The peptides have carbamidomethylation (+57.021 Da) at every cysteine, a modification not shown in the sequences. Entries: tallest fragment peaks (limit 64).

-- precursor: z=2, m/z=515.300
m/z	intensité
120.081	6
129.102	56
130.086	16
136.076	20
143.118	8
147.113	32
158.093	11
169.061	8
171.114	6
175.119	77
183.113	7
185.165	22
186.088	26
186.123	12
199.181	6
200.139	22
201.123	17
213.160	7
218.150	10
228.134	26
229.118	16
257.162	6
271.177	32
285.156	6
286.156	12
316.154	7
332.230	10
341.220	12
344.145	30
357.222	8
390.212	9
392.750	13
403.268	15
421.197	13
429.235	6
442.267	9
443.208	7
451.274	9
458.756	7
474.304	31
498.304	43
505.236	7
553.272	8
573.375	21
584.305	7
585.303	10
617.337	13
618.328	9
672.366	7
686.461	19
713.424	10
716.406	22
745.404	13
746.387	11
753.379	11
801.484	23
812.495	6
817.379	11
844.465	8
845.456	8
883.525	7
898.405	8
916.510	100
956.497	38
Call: IDDIVAAGKK [about even] / IDDLVAAGKK [about even]
Peaks accounted for (top candidate): {"y9": 916.510, "y1-18": 129.102, "y1": 147.113, "y5": 474.304, "b3": 344.145, "y8": 801.484, "y6": 573.375, "y7": 686.461, "a2": 201.123, "b2": 229.118, "y1-17": 130.086, "y4": 403.268, "y3": 332.230, "y9^2+": 458.756, "a3": 316.154, "int AGK": 257.162}

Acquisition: The sample: organism: Metallosphaera javensis; material: whole cells; treatment: none (host monoculture). The digest was prepared with trypsin. MS2 spectra: HCD, acquired on Orbitrap Exploris 480.